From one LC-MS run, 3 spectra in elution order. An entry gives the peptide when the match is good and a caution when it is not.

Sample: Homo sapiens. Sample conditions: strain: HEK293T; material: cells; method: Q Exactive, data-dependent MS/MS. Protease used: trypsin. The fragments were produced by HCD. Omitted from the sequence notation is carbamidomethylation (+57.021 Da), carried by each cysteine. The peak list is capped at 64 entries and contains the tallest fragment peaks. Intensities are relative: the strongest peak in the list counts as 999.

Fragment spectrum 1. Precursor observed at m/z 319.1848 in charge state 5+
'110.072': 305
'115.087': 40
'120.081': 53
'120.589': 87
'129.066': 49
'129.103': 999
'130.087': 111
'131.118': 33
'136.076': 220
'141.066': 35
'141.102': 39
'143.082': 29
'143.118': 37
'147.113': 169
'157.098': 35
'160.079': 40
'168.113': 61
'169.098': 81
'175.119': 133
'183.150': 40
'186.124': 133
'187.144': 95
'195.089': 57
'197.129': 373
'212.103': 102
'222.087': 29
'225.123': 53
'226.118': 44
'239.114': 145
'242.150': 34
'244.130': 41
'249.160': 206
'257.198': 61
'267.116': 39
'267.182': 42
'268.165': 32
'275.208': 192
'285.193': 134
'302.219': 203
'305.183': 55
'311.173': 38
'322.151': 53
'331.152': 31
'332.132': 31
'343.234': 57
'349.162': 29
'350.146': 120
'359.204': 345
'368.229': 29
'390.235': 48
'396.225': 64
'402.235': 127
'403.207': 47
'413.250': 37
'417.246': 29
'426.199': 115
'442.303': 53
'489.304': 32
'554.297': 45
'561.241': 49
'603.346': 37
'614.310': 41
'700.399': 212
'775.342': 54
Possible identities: {"KGVQLQTHPNVDKK": 0.99}
Theoretical neutral mass: 1590.8842 Da; Source protein: Coatomer subunit delta (ARCN1, P48444); Taxon: Homo sapiens
Annotated peaks:
110.072,immonium H
129.103,y1-H2O
130.087,y1-NH3
147.113,y1
168.113,b2-H2O
169.098,b2-NH3
186.124,b2
257.198,a3
267.182,b3-H2O
268.165,b3-NH3
275.208,y2
285.193,b3
311.173,PNV internal
349.162,HPN internal
390.235,y3
396.225,b4-NH3
413.250,b4
426.199,PNVD internal
489.304,y4
554.297,PNVDK internal
603.346,y5
700.399,y6

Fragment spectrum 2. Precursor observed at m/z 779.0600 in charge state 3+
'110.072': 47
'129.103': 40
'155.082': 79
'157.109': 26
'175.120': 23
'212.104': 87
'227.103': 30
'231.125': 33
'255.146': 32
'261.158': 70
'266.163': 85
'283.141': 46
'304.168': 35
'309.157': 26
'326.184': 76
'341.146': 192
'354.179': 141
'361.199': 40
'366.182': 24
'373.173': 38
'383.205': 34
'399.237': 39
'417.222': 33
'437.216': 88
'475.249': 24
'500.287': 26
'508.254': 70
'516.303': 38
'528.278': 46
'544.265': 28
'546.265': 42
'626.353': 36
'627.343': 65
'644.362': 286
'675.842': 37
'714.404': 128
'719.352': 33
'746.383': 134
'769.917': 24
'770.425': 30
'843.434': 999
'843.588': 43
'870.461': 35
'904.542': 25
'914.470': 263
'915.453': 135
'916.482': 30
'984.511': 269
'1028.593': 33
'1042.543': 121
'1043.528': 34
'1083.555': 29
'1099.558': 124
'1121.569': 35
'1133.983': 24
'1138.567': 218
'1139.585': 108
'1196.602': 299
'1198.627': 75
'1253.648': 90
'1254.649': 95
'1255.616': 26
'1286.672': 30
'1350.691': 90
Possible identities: {"KHHLQPENPGPGGAAPSLEQNR via the M+1 peak": 0.80, "KHHLQPEN[Deamidated]PGPGGAAPSLEQNR": 0.10}
Source protein: Ribosomal RNA processing protein 1 homolog B (RRP1B, Q14684); Taxon: Homo sapiens
Annotated peaks (first sequence):
110.072,immonium H
155.082,PG internal
157.109,y1-H2O
175.120,y1
212.104,NP internal
227.103,PE internal
266.163,b2
283.141,PGGA internal
309.157,PGPG internal
341.146,PEN internal
354.179,PGGAA internal
417.222,y3
437.216,PGPGGA internal
516.303,b4
546.265,y4
626.353,b5-H2O
627.343,b5-NH3
644.362,b5
675.842,y14²⁺
746.383,y6
843.434,y7
870.461,b7
914.470,y8
984.511,b8
1042.543,y10
1099.558,y11
1121.569,b10-NH3
1138.567,b10
1196.602,y12
1253.648,y13
1254.649,y13 iso1
1350.691,y14

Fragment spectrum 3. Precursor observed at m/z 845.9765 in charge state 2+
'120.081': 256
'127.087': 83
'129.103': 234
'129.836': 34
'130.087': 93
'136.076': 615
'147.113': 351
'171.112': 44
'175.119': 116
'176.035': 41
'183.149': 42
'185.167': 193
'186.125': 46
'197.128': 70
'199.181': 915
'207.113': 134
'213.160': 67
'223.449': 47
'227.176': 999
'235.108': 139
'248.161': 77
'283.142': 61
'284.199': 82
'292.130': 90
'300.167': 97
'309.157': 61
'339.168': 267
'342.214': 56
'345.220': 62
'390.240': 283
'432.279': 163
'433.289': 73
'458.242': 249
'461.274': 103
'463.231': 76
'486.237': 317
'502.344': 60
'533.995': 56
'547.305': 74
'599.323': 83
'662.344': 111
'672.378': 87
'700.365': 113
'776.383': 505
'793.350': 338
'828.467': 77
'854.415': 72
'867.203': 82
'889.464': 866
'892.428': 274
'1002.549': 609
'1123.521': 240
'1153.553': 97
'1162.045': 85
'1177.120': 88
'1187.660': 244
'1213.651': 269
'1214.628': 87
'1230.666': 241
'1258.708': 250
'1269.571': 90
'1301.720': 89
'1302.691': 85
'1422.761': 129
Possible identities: {"LIYAGK[Carbamyl]ILNDDTALK": 0.99}
Theoretical neutral mass: 1689.9301 Da; Source protein: UV excision repair protein RAD23 homolog B (RAD23B, P54727); Taxon: Homo sapiens
Annotated peaks:
129.103,y1-H2O
130.087,y1-NH3
136.076,immonium Y
147.113,y1
199.181,a2
207.113,YA-CO internal
227.176,b2
235.108,YA internal
292.130,YAG internal
300.167,AGK[Carbamyl] internal
342.214,GK[Carbamyl]I internal
390.240,b3
432.279,y4
461.274,b4
463.231,YAGK[Carbamyl] internal
547.305,y5
662.344,y6
672.378,b6-NH3
776.383,y7
889.464,y8
1002.549,y9
1213.651,y11-NH3
1230.666,y11
1301.720,y12